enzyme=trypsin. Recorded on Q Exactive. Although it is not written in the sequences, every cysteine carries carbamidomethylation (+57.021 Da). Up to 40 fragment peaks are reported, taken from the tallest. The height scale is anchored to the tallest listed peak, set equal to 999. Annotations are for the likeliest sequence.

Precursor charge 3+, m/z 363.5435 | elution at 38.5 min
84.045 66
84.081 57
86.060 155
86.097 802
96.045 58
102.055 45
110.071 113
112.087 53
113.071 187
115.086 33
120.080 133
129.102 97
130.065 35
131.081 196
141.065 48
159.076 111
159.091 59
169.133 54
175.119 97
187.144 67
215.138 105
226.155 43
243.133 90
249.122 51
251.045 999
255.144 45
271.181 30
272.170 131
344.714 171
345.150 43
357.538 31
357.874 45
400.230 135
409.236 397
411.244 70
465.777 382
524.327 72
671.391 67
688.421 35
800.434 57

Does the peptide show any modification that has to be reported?
No, none to report.

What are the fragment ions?
y1 +R 175.12 | y2 +P 272.17 | y4 2+ +LR 271.18 | y5 +F 688.42 | y5 2+ 344.71 | y7 2+ +IE 465.78 | b2 +GT 159.08 | y2-NH3 255.14 | y3-NH3 411.24 | y4-NH3 524.33 | y5-NH3 671.39 | b2-H2O 141.07 | b7-NH3 800.43 | a2 131.08 | precursor-H2O 3+ 357.54 | int TI-CO 187.14 | int TI 215.14 | int IE 243.13 | Imm-E-H2O 84.05 | Imm-L/I 86.10 | Imm-E 102.06 | Imm-R-NH3 112.09 | Imm-F 120.08

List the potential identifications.
1. GTIEFLRPR	0.99

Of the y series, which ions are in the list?
y1, y2, y4, y5 and y7.